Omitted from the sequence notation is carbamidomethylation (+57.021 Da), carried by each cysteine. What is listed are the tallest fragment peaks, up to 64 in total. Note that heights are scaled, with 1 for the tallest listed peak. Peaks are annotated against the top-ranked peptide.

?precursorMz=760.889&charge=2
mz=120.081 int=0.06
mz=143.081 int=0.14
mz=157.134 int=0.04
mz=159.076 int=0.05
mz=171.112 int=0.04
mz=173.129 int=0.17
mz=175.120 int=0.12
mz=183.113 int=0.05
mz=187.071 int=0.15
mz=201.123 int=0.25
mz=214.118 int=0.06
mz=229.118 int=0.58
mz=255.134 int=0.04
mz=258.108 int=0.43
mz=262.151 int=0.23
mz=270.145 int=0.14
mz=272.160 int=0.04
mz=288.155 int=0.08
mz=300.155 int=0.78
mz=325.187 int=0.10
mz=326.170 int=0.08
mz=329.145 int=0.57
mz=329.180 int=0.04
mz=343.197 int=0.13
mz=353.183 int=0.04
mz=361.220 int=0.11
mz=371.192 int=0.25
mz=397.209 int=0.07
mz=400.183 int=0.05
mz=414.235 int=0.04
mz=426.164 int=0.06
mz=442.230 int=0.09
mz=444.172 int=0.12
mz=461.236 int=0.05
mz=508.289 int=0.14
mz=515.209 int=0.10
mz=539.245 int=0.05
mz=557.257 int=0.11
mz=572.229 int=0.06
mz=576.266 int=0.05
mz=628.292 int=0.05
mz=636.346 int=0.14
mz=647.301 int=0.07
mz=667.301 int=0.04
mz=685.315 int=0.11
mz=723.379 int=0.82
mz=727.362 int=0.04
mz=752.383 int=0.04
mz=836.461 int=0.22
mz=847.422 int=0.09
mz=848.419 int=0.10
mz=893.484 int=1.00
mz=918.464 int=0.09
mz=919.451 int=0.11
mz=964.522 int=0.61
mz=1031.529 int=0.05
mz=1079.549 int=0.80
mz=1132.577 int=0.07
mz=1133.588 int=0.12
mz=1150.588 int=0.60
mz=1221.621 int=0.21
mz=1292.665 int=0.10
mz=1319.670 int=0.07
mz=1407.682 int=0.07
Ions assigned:
  120.081 imm(F)
  143.081 int. AA
  159.076 int. DA-CO
  171.112 int. GI
  175.120 y1
  187.071 int. DA
  201.123 a2
  214.118 int. AAA
  229.118 b2
  258.108 int. DAA
  262.151 y2
  272.160 a3
  300.155 b3
  329.145 int. DAAA
  329.180 int. ISQ
  343.197 a4
  353.183 b4-H2O
  361.220 y3
  371.192 b4
  414.235 a5
  442.230 b5
  508.289 y4
  539.245 b6-H2O
  557.257 b6
  628.292 b7
  636.346 y5
  667.301 b8-H2O
  685.315 b8
  723.379 y6
  752.383 prec-NH3++
  836.461 y7
  893.484 y8
  964.522 y9
  1079.549 y10
  1132.577 y11-H2O
  1150.588 y11
  1221.621 y12
  1292.665 y13
  1407.682 y14
Peptide call: IDAAADAGISQFVSR, high
Mods: none; Calculated mass: 1519.7631 Da; Intensity explained: 82%; Bonds covered: 14 of 14; Neutral mass: 1519.763 Da; Order taken from the database: none

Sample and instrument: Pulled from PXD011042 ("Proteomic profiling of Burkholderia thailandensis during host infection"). The study's record names Homo sapiens and Burkholderia thailandensis. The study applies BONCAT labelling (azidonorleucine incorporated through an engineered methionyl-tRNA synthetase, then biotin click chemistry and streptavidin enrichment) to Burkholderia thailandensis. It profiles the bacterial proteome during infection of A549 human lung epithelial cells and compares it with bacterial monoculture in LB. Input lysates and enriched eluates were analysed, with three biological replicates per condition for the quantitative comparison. Conditions of this sample: extract: total lysate (input); fraction: gel band 9. The digestion used trypsin. Analysis was carried out on Q Exactive.